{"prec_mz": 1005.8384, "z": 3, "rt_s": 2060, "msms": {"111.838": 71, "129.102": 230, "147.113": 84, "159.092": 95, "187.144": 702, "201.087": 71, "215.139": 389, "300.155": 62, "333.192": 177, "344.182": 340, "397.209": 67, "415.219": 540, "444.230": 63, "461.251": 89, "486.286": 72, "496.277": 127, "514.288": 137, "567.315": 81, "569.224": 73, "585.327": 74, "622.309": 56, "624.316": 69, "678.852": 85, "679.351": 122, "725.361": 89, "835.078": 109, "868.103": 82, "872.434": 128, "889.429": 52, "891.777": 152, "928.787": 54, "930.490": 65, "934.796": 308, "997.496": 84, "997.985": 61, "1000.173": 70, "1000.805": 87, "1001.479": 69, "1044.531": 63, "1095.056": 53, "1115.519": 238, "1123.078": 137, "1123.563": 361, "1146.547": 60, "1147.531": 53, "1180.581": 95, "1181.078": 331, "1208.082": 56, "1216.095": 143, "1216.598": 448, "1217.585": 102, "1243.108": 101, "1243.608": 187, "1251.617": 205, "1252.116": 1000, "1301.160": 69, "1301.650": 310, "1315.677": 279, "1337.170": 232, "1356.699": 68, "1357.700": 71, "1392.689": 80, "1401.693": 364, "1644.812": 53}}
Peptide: TIEAVAADGTKTDVTADLKNEFTYQWK
Conf.: 0.99
Other contenders: n/a
Modifications: none
Formula: C134H207N33O46
Intensity explained: 50%
Cleavages seen: 16 of 26
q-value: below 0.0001
From protein: Ig-like domain-containing protein (Celly_1322, F0RHA8)
Observed mass: 3014.493 Da
Order not fixed by the main ion series: T1-I2, D8-D17
Identified fragments:
m/z 187.144: a2
m/z 415.219: b4
m/z 215.139: b2
m/z 344.182: b3
m/z 1115.519: y8
m/z 129.102: y1-H2O
m/z 1251.617: y22²⁺
m/z 1243.608: y9
m/z 333.192: y2
m/z 1216.095: y21²⁺
m/z 514.288: b5
m/z 872.434: y6
m/z 496.277: b5-H2O
m/z 679.351: y10²⁺ isotope
m/z 1243.108: y22-NH3²⁺
m/z 159.092: immonium W
m/z 1180.581: y20²⁺
m/z 725.361: y5
m/z 461.251: y3
m/z 678.852: y10²⁺
m/z 147.113: y1
m/z 567.315: b6-H2O
m/z 1392.689: y25-NH3²⁺
m/z 585.327: b6
m/z 1357.700: y10 isotope
m/z 201.087: int. EA
m/z 1000.173: precursor-NH3³⁺
m/z 624.316: y4
m/z 1301.160: y23²⁺
m/z 1001.479: y7
m/z 1356.699: y10
m/z 397.209: b4-H2O
m/z 444.230: y3-NH3
m/z 300.155: int. EAV
m/z 622.309: y9²⁺

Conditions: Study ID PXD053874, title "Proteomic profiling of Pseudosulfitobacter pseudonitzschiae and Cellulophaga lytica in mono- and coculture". Species in the dataset: Cellulophaga lytica and Pseudosulfitobacter pseudonitzschiae. The sample: material: cells from agar colonies; medium: RMAR agar (1.2% agar). The protease used was trypsin. Fragment spectra were generated by HCD and measured on Orbitrap Exploris 480.